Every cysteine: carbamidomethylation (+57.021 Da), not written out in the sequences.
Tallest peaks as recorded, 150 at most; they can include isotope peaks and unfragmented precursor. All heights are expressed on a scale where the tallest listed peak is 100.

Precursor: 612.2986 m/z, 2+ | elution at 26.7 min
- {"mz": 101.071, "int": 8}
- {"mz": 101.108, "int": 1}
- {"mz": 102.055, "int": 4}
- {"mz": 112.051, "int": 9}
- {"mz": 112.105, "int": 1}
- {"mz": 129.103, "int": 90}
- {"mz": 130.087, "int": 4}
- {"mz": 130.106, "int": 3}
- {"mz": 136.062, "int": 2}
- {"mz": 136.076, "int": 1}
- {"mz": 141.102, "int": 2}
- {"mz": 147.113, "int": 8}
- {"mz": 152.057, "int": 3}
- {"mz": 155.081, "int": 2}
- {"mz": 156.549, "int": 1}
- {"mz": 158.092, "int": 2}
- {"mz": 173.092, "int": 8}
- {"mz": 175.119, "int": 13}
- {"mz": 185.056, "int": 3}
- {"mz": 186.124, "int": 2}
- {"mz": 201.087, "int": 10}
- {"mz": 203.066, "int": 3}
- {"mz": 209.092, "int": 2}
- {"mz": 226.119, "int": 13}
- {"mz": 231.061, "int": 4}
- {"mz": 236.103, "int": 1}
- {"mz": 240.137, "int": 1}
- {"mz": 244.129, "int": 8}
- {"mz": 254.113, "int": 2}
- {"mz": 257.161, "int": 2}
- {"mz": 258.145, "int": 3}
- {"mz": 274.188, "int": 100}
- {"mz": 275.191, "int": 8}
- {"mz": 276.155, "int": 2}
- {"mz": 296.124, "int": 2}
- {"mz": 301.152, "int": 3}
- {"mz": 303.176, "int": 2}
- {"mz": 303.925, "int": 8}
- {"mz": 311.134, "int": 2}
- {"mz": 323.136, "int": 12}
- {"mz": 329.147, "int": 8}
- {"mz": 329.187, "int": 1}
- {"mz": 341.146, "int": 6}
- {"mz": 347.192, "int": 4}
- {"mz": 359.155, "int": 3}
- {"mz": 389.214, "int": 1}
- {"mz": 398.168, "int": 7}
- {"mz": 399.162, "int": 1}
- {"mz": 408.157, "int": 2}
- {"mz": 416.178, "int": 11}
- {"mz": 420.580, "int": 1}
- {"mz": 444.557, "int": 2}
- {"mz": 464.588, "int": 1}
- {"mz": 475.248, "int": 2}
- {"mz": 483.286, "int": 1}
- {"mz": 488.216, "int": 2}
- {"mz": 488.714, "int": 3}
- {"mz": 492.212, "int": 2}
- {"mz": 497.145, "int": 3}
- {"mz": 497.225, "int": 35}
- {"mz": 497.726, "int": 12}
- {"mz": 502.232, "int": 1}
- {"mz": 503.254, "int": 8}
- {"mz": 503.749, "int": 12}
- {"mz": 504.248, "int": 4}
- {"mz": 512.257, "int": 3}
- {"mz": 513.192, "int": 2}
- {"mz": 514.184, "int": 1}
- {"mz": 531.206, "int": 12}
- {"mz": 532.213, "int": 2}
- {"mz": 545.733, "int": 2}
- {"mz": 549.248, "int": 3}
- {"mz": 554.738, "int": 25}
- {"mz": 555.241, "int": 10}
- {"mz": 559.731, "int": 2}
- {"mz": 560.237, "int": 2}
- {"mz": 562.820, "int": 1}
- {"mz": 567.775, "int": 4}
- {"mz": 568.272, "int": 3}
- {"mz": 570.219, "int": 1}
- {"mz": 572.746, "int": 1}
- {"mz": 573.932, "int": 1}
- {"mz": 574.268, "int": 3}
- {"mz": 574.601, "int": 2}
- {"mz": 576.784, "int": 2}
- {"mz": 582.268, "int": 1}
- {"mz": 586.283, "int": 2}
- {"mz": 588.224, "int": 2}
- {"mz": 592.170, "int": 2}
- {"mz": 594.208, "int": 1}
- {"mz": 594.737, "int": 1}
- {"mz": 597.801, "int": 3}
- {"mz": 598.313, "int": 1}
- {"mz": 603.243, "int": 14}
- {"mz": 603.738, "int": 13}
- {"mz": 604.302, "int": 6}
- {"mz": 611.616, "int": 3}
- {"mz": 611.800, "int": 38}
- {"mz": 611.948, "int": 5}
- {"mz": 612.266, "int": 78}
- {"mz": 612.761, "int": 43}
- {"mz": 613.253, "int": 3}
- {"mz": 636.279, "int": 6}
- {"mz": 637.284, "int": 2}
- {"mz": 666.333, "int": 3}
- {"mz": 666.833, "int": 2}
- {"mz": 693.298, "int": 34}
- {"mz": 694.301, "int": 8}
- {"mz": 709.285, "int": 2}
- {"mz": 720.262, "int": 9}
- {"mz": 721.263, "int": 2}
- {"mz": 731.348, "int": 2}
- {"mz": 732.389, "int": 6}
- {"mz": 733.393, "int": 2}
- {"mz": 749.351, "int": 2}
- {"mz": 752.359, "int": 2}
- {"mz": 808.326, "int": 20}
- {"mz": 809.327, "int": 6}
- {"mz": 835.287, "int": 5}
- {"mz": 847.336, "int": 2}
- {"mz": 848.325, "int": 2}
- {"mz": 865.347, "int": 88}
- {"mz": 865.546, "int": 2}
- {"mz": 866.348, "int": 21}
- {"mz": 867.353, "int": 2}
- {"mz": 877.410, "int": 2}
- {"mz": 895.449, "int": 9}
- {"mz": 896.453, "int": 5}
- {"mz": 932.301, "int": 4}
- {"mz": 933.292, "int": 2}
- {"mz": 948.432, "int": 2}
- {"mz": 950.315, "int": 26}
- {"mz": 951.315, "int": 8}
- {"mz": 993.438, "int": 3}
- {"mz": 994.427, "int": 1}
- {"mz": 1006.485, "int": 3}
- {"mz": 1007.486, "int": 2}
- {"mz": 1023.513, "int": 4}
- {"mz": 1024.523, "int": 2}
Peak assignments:
imm. Q: 101.071
imm. K: 101.108
imm. E: 102.055
y1-H2O+: 129.103
y1-NH3+: 130.087
y1-H2O+ M+1: 130.106
imm. Y: 136.076
y1+: 147.113
a2+: 173.092
b2+: 201.087
y2-H2O+: 258.145
y2+: 276.155
a3+: 301.152
b3-H2O+: 311.134
b3+: 329.147
y3-H2O+: 329.187
y3+: 347.192
y4+: 475.248
b4+: 492.212
y8-H2O++: 503.254
y8-NH3++: 503.749
y8-NH3++ M+1: 504.248
y8++: 512.257
y9-H2O++: 567.775
y9-H2O++ M+1: 568.272
y9++: 576.784
y5-H2O+: 586.283
y5+: 604.302
b6-H2O+: 731.348
y6+: 732.389
y6+ M+1: 733.393
b6+: 749.351
b7+: 877.410
y7+: 895.449
y7+ M+1: 896.453
b8+: 948.432
y8-NH3+: 1006.485
y8-NH3+ M+1: 1007.486
y8+: 1023.513
y8+ M+1: 1024.523
Suggested sequence: AEQYKEQAEK
Posterior probability: 99%
Modifications: none
Calculated mass: 1222.5830 Da
Mass error: -0.3 ppm
Cleavages seen: 9 of 9
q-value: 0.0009
Protein match: Myosin-11 (Myh11, O08638)
Residues: 1865-1874
Precursor neutral mass: 1222.583 Da
Peptide ends: one end was not made by the enzyme
Order not shown by the fragments: none

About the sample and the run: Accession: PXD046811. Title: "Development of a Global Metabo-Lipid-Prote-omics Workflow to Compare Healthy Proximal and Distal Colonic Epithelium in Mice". Derived from Mus musculus. The sample: genotype: wild type; health: healthy. Peptides were produced with trypsin as the protease. Peptides were fragmented with HCD and the spectra were recorded on Q Exactive HF-X.